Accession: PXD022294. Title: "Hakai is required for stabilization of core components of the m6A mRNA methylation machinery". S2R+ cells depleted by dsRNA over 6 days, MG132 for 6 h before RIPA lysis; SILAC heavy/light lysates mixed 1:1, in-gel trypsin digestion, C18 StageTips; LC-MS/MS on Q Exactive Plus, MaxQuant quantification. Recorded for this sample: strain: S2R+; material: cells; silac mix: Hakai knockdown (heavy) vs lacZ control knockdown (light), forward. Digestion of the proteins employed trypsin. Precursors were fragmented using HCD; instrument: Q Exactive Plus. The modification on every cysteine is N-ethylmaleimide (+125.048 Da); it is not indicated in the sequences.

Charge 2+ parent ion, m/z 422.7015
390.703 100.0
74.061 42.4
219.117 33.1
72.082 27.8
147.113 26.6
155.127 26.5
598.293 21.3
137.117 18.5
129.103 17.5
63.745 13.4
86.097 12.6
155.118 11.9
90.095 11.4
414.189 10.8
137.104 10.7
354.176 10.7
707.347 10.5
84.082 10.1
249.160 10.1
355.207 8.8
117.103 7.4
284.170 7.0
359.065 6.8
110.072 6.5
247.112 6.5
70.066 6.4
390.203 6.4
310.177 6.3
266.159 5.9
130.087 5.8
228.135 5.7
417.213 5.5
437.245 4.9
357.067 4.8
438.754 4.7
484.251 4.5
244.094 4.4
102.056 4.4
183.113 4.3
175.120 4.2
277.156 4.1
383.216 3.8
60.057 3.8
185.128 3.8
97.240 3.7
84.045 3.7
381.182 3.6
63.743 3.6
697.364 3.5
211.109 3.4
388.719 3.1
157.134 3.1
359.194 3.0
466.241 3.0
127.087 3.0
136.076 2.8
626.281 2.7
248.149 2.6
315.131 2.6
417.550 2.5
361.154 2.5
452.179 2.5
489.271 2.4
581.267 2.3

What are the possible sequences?
M(ox)VNEAEK(+8)
Estimated probability: 0.99

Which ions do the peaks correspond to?
72.082  imm(V)
84.045  imm(E-H2O)
102.056  imm(E)
137.117  y1-H2O
155.127  y1
183.113  b2-CH4SO
219.117  a2
247.112  b2
266.159  y2-H2O
284.170  y2
315.131  NEA internal
355.207  y3
361.154  b3
390.703  prec-CH4SO^2
414.189  prec-NH3^2
466.241  y4-H2O
484.251  y4
581.267  y5-NH3
598.293  y5
626.281  b6-CH4SO
697.364  y6

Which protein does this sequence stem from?
Major heat shock 70 kDa protein Ab (Hsp70Ab, P02825), residues 516 to 522 (other genes whose proteins hold it: 5).

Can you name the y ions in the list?
y1, y2, y3, y4, y5 and y6.

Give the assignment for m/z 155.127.
The peak at m/z 155.127 is the ion y1, which here means the last residue (K), charge 1+.

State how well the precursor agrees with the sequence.
Calculated m/z 422.7017 implies an error of -0.4 ppm.